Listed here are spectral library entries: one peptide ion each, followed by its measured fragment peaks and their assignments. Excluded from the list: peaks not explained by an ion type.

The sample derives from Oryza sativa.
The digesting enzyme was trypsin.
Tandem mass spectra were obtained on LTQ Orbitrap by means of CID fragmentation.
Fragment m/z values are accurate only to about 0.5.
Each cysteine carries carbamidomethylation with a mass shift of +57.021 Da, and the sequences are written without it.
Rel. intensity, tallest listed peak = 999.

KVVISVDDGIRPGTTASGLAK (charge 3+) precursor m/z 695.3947
440.3 33 b(4)
529.8 26 y(11)++
591.9 28 b(11)++
615.0 385 y(13)++
626.5 24 b(6)
672.6 321 y(14)++
729.8 54 y(15)++
741.4 69 b(7)
779.4 69 y(16)++
823.2 551 y(17)++
856.4 71 b(8)
857.5 21 b(8) 13C
877.4 59 b(18)++
879.7 544 y(18)++
902.5 31 y(10)
903.4 15 y(10) 13C
929.3 999 y(19)++
933.9 26 b(19)++
978.8 688 y(20)++
1228.7 38 y(13)
Est. probability: 99%

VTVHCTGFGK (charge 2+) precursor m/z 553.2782
201.0 24 b(2)
282.2 68 b(3)-H2O
351.3 43 y(3)
391.2 26 y(4)-NH3
403.6 440 y(7)++
408.2 73 y(4)
453.4 878 y(8)++
494.7 90 y(9)-H2O++
503.7 263 y(9)++
509.1 216 y(5)
544.2 999 parent-H2O++
651.3 22 y(6)-H2O
652.3 34 y(6)-NH3
669.2 418 y(6)
670.4 173 y(6) 13C
680.3 32 b(6)-H2O
698.4 20 b(6)
788.2 28 y(7)-H2O
806.3 604 y(7)
807.5 131 y(7) 13C
902.4 122 b(8)
903.3 23 b(8) 13C
905.4 406 y(8)
906.6 102 y(8) 13C
959.4 80 b(9)
960.4 18 b(9) 13C
Est. probability: 99%

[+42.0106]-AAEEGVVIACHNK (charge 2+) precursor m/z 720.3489
261.1 80 y(2)
314.1 89 b(3)
398.3 96 y(3)
443.0 126 b(4)
482.1 40 b(5)-H2O
500.0 896 b(5)
501.2 119 b(5) 13C
558.2 423 y(4)
559.2 75 y(4) 13C
563.7 129 y(10)++
599.0 999 b(6)
600.1 226 b(6) 13C
611.1 38 y(5)-H2O
612.2 76 y(5)-NH3
628.6 199 y(11)++
629.3 828 y(5)
630.3 183 y(5) 13C
664.1 237 y(12)++
698.1 652 b(7)
699.2 129 b(7) 13C
742.3 640 y(6)
743.3 186 y(6) 13C
811.1 237 b(8)
812.1 76 b(8) 13C
824.3 74 y(7)-NH3
841.4 988 y(7)
842.4 331 y(7) 13C
882.2 79 b(9)
883.1 28 b(9) 13C
940.3 151 y(8)
941.4 44 y(8) 13C
997.4 379 y(9)
998.5 156 y(9) 13C
1126.4 157 y(10)
1127.4 89 y(10) 13C
1293.6 44 b(12)
1294.4 30 b(12) 13C
Est. probability: 99%

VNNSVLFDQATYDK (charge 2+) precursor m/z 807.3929
397.0 52 b(4)-H2O
415.2 32 b(4)
496.2 105 b(5)-H2O
514.1 106 b(5)
526.3 92 y(4)
597.1 65 y(5)
627.2 58 b(6)
692.2 89 y(12)-H2O++ or y(12)-NH3++
700.9 31 y(12)++
725.4 92 y(6)
757.4 120 b(7)-NH3
774.3 60 b(7)
840.4 297 y(7)
872.4 18 b(8)-NH3
889.2 38 b(8)
987.3 509 y(8)
999.3 21 b(9)-H2O
1017.3 23 b(9)
1082.3 37 y(9)-H2O
1088.4 59 b(10)
1100.4 999 y(9)
1171.7 26 b(11)-H2O
1199.5 177 y(10)
1286.5 72 y(11)
1352.5 38 b(12)
1400.6 60 y(12)
Est. probability: 99%

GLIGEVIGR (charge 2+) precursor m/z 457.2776
143.2 32 a(2)
171.1 74 b(2)
175.2 26 y(1)
232.2 383 y(2)
284.0 81 b(3)
341.1 58 b(4)
345.2 289 y(3)
372.2 469 y(7)++
442.3 22 a(5)
444.4 267 y(4)
448.3 124 parent-H2O++
470.3 74 b(5)
551.2 21 b(6)-H2O
569.2 221 b(6)
573.3 186 y(5)
630.3 999 y(6)
682.2 403 b(7)
739.4 53 b(8)
743.3 361 y(7)
Est. probability: 99%

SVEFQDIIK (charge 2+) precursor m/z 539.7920
187.0 130 b(2)
463.1 133 b(4)
496.4 103 y(8)++
530.7 63 parent-H2O++
892.3 999 y(7)
Est. probability: 95%